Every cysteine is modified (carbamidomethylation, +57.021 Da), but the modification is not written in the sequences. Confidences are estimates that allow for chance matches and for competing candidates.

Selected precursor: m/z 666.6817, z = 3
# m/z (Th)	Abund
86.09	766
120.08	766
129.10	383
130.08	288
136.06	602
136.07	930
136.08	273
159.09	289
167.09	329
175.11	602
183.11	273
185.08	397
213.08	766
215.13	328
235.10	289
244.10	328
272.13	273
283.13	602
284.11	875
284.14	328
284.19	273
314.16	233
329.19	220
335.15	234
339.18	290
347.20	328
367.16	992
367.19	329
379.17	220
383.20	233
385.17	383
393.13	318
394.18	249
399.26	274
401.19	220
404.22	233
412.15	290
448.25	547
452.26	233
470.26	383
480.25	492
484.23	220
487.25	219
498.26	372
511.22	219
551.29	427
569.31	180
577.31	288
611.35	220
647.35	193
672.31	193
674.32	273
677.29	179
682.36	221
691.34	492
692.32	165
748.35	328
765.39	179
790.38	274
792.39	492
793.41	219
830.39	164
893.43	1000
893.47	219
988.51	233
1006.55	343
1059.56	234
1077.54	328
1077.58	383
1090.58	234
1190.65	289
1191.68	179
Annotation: [(347.20, "y3"), (448.25, "y4"), (577.31, "y5"), (691.34, "y6"), (792.39, "y7"), (893.43, "y8"), (1077.54, "y10"), (1190.65, "y11"), (329.19, "y3-H2O"), (674.32, "y6-NH3"), (988.51, "y9-H2O"), (1059.56, "y10-H2O"), (677.29, "b6-H2O"), (790.38, "b7-H2O"), (385.17, "internal-PDAT"), (399.26, "internal-ATIL"), (498.26, "internal-PDATI")]
Suggested sequence: YFPDATILALTTNETTAR
Reliability: 0.90
Modifications: none
Molecular formula: C89H140N22O30
Precursor error: +6.3 ppm
Explained intensity: 24%
Bonds covered: 8 of 17
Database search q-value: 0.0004
Neutral mass: 1997.023 Da
Order taken from the database: Y1-I7, A9-L10, T16-R18

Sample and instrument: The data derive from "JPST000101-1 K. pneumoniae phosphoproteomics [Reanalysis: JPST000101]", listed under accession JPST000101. The specimen is from Klebsiella pneumoniae. Sample details: extract: phosphopeptide enrichment. The enzyme used for digestion was trypsin. What were the spectra measured on? TripleTOF 5600.